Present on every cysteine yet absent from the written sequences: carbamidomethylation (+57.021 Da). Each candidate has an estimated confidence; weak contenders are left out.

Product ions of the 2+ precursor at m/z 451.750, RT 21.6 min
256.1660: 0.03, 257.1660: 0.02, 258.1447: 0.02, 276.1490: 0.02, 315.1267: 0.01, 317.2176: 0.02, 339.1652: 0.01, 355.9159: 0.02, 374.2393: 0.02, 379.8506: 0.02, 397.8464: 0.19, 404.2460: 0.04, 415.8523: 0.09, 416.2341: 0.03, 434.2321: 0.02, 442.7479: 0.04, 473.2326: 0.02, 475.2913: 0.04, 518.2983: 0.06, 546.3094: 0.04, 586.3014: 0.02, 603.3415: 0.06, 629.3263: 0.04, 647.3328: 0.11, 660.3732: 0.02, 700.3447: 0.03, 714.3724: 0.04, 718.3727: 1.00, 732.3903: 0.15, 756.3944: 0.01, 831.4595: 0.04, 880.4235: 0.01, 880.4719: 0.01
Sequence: ALAENSGIK
Estimated probability: 0.99
Elemental formula: C38H67N11O14
Monoisotopic mass: 901.4869 Da
Intensity explained: 63%
Backbone bonds with an ion: 7 of 8
Precursor neutral mass: 901.485 Da
Annotation: 256.17 is b3 | 258.14 is int. SGI | 317.22 is y3 | 404.25 is y4 | 416.23 is y8 2+ | 442.75 is prec-H2O 2+ | 518.30 is y5 | 629.33 is y6-H2O | 647.33 is y6 | 718.37 is y7 | 756.39 is b8 | 831.46 is y8

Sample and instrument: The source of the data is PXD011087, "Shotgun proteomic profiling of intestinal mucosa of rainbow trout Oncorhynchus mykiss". Taxon: Oncorhynchus mykiss. The sample: material: posterior intestinal mucosa; treatment: mock exposure (sterile tryptic soya broth); time: 3 days post exposure; extract: FASP tryptic digest. Protease: trypsin. Source instrument: TripleTOF 5600.